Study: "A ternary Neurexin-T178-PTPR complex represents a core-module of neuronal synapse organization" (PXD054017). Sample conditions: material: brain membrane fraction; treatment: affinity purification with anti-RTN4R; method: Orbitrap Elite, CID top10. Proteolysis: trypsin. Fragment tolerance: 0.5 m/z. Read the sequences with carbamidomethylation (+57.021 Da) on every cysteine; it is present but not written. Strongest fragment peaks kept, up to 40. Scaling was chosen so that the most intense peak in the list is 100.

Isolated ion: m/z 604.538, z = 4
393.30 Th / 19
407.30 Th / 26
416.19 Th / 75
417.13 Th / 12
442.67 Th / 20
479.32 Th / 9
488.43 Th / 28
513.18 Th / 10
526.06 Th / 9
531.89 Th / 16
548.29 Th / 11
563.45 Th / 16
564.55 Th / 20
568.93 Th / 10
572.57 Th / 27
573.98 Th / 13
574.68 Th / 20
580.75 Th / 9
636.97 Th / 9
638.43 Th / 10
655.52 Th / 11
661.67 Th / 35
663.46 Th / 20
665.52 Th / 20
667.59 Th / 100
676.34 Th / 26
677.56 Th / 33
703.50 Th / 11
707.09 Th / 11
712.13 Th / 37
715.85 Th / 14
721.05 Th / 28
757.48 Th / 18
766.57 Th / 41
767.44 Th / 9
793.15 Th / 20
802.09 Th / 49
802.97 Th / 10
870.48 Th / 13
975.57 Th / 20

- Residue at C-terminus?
  Lysine (K)

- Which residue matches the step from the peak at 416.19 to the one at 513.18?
  Observed 96.99, residue mass 97.05, matched to proline (P).

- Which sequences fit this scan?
  1. GRSDPYHATTGPLSPSKDCGSPK 99%

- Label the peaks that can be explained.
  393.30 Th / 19 none
407.30 Th / 26 b7^2
416.19 Th / 75 b4
417.13 Th / 12 b4 M+1
442.67 Th / 20 none
479.32 Th / 9 none
488.43 Th / 28 y9^2
513.18 Th / 10 b5
526.06 Th / 9 none
531.89 Th / 16 y10^2
548.29 Th / 11 y5
563.45 Th / 16 b11-18^2
564.55 Th / 20 none
568.93 Th / 10 none
572.57 Th / 27 b11^2
573.98 Th / 13 none
574.68 Th / 20 none
580.75 Th / 9 none
636.97 Th / 9 y12^2
638.43 Th / 10 none
655.52 Th / 11 none
661.67 Th / 35 none
663.46 Th / 20 y6
665.52 Th / 20 y13^2
667.59 Th / 100 y19^3
676.34 Th / 26 b6
677.56 Th / 33 b13^2
703.50 Th / 11 none
707.09 Th / 11 none
712.13 Th / 37 b14-18^2
715.85 Th / 14 y14^2
721.05 Th / 28 b14^2
757.48 Th / 18 none
766.57 Th / 41 y15^2
767.44 Th / 9 none
793.15 Th / 20 none
802.09 Th / 49 y16^2
802.97 Th / 10 none
870.48 Th / 13 y17^2
975.57 Th / 20 y9